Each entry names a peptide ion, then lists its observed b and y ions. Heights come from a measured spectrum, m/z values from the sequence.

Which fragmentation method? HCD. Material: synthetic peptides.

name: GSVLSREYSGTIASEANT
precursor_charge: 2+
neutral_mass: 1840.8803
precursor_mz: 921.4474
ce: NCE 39
mz: [120.066, 145.061, 234.108, 244.129, 357.213, 600.346, 729.389, 892.452, 979.484, 1036.506, 1137.553, 1250.638, 1321.675, 1537.749]
rel: [166, 95, 186, 305, 112, 268, 285, 211, 229, 301, 999, 330, 249, 167]
ion: ["y1+", "b2+", "y2+", "b3+", "b4+", "b6+", "b7+", "b8+", "b9+", "b10+", "b11+", "b12+", "b13+", "b15+"]

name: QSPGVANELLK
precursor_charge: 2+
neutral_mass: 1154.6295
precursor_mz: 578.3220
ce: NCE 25
mz: [147.113, 216.098, 260.197, 313.151, 373.281, 469.241, 470.777, 502.324, 514.293, 616.366, 687.404, 786.472, 843.493, 940.546, 1009.531, 1027.578]
rel: [37, 180, 23, 3, 13, 7, 999, 13, 32, 49, 269, 26, 58, 422, 4, 14]
ion: ["y1+", "b2+", "y2+", "b3+", "y3+", "b5+", "y9++", "y4+", "y10++", "y5+", "y6+", "y7+", "y8+", "y9+", "b10+", "y10+"]

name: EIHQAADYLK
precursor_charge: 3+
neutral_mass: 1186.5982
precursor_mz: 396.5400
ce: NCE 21
mz: [147.113, 212.134, 243.134, 254.629, 260.197, 269.647, 290.148, 305.166, 340.684, 380.193, 383.180, 404.714, 423.260, 473.243, 508.251, 529.785, 538.287, 579.289, 609.324, 650.326, 680.361, 765.353, 808.420, 928.416]
rel: [133, 35, 2, 4, 159, 54, 9, 32, 9, 14, 2, 3, 274, 109, 10, 34, 999, 23, 206, 4, 17, 8, 9, 5]
ion: ["y1+", "y3++", "b2+", "b4++", "y2+", "y4++", "b5++", "y5++", "y6++", "b3+", "b7++", "y7++", "y3+", "y8++", "b4+", "y9++", "y4+", "b5+", "y5+", "b6+", "y6+", "b7+", "y7+", "b8+"]

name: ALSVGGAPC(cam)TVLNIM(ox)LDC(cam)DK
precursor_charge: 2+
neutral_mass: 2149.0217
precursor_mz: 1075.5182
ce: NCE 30
mz: [147.113, 185.128, 262.140, 272.160, 422.170, 485.272, 537.197, 556.309, 650.281, 797.317, 797.867, 833.386, 910.401, 1024.444, 1137.528, 1236.596, 1337.644, 1497.675, 1594.727, 1722.786, 1779.807]
rel: [50, 195, 61, 304, 305, 79, 277, 150, 240, 460, 648, 75, 151, 399, 437, 123, 193, 60, 999, 74, 113]
ion: ["y1+", "b2+", "y2+", "b3+", "y3+", "b6+", "y4+", "b7+", "y5+", "y6+", "y13++", "y14++", "y7+", "y8+", "y9+", "y10+", "y11+", "y12+", "y13+", "y15+", "y16+"]

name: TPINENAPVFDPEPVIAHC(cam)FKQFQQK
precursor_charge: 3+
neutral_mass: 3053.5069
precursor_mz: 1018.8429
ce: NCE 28
mz: [147.113, 199.108, 275.171, 312.192, 403.230, 426.235, 550.298, 555.277, 625.809, 661.327, 669.320, 678.357, 717.869, 740.357, 806.452, 815.930, 880.451, 928.977, 936.479, 953.520, 986.491, 1051.504, 1060.025, 1083.547, 1109.559, 1113.551, 1158.086, 1193.604, 1198.574, 1250.610, 1250.626, 1315.147, 1321.647, 1372.168, 1424.669, 1428.711, 1434.731, 1630.852, 1856.948]
rel: [14, 133, 47, 115, 35, 150, 75, 199, 67, 89, 152, 66, 76, 429, 30, 347, 19, 999, 88, 65, 115, 32, 144, 34, 30, 87, 952, 192, 178, 268, 268, 61, 102, 129, 45, 34, 57, 92, 48]
ion: ["y1+", "b2+", "y2+", "b3+", "y3+", "b4+", "y4+", "b5+", "y9++", "y10++", "b6+", "y5+", "y11++", "b7+", "y6+", "y13++", "y14++", "y15++", "b9+", "y7+", "y16++", "b19++", "y17++", "b10+", "y18++", "y8+", "y19++", "y20++", "b11+", "y9+", "y21++", "y22++", "y10+", "y23++", "b13+", "y24++", "y11+", "y13+", "y15+"]

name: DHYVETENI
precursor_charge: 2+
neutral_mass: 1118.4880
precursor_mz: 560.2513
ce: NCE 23
mz: [132.102, 246.145, 253.093, 375.187, 416.156, 437.682, 476.235, 494.704, 515.225, 644.267, 745.315, 874.358, 988.401]
rel: [472, 846, 101, 43, 220, 98, 55, 106, 367, 723, 554, 991, 999]
ion: ["y1+", "y2+", "b2+", "y3+", "b3+", "b7++", "y4+", "b8++", "b4+", "b5+", "b6+", "b7+", "b8+"]

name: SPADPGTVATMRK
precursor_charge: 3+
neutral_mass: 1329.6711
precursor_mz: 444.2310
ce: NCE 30
mz: [147.113, 185.092, 256.129, 268.155, 303.673, 353.207, 371.156, 434.254, 480.768, 525.230, 535.302, 538.282, 573.800, 606.339, 622.327, 626.278, 705.408, 725.346, 863.477, 960.530]
rel: [999, 204, 153, 96, 103, 111, 228, 95, 881, 138, 440, 118, 142, 962, 215, 111, 220, 172, 139, 122]
ion: ["y1+", "b2+", "b3+", "y4++", "y5++", "y6++", "b4+", "y3+", "y9++", "b6+", "y4+", "y10++", "y11++", "y5+", "y12++", "b7+", "y6+", "b8+", "y8+", "y9+"]

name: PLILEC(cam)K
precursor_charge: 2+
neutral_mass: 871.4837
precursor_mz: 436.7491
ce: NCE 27
mz: [147.113, 211.144, 307.143, 324.228, 331.681, 388.223, 436.186, 549.270, 566.355, 662.354, 726.385, 775.438]
rel: [49, 802, 344, 191, 8, 11, 157, 444, 43, 999, 9, 376]
ion: ["y1+", "b2+", "y2+", "b3+", "y5++", "y6++", "y3+", "y4+", "b5+", "y5+", "b6+", "y6+"]

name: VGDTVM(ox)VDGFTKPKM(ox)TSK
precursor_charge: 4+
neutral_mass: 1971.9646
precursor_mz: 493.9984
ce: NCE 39
mz: [147.113, 157.097, 234.145, 272.124, 335.193, 354.191, 373.172, 418.239, 468.763, 472.240, 482.228, 542.297, 570.808, 610.323, 628.321, 677.855, 707.376, 751.373, 835.471, 890.392, 936.518, 1083.587, 1140.608, 1255.635]
rel: [283, 181, 230, 342, 178, 115, 495, 246, 96, 488, 165, 66, 353, 96, 427, 275, 999, 131, 169, 21, 147, 38, 43, 43]
ion: ["y1+", "b2+", "y2+", "b3+", "y3+", "y6++", "b4+", "y7++", "y8++", "b5+", "y4+", "y9++", "y10++", "y5+", "y11++", "y12++", "y6+", "y13++", "y7+", "b9+", "y8+", "y9+", "y10+", "y11+"]

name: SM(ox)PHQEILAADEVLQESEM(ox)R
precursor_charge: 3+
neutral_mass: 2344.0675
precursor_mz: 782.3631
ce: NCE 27
mz: [175.119, 235.075, 322.154, 398.169, 420.189, 451.197, 454.711, 476.731, 504.245, 512.250, 538.229, 547.769, 605.282, 626.280, 661.798, 667.272, 669.803, 697.317, 719.338, 726.288, 775.880, 795.330, 839.372, 839.909, 904.430, 908.414, 947.946, 952.456, 1007.481, 1007.483, 1023.493, 1094.530, 1136.525, 1209.557, 1251.552, 1322.589, 1338.599, 1393.626, 1437.668, 1550.752]
rel: [73, 80, 115, 79, 64, 170, 163, 114, 75, 278, 462, 150, 517, 20, 54, 650, 765, 33, 312, 69, 102, 999, 272, 31, 78, 843, 14, 276, 228, 228, 296, 186, 76, 104, 86, 53, 227, 25, 148, 54]
ion: ["y1+", "b2+", "y2+", "y6++", "b7++", "y3+", "y7++", "b8++", "y8++", "b9++", "y4+", "b10++", "b11++", "y10++", "y11++", "y5+", "b12++", "y12++", "b13++", "b6+", "b14++", "y6+", "b7+", "b15++", "b16++", "y7+", "b17++", "b8+", "y17++", "y8+", "b9+", "b10+", "y9+", "b11+", "y10+", "y11+", "b12+", "y12+", "b13+", "b14+"]

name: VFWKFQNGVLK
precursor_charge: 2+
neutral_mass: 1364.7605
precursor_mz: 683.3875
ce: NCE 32
mz: [147.113, 247.144, 260.197, 359.265, 416.287, 433.223, 467.279, 504.259, 530.330, 560.319, 561.318, 633.853, 658.388, 708.387, 805.457, 836.445, 933.552, 1007.510, 1106.578, 1119.631, 1266.699]
rel: [281, 247, 331, 20, 77, 55, 206, 39, 151, 403, 11, 297, 180, 54, 999, 14, 596, 74, 63, 423, 16]
ion: ["y1+", "b2+", "y2+", "y3+", "y4+", "b3+", "y8++", "b8++", "y5+", "y9++", "b4+", "y10++", "y6+", "b5+", "y7+", "b6+", "y8+", "b8+", "b9+", "y9+", "y10+"]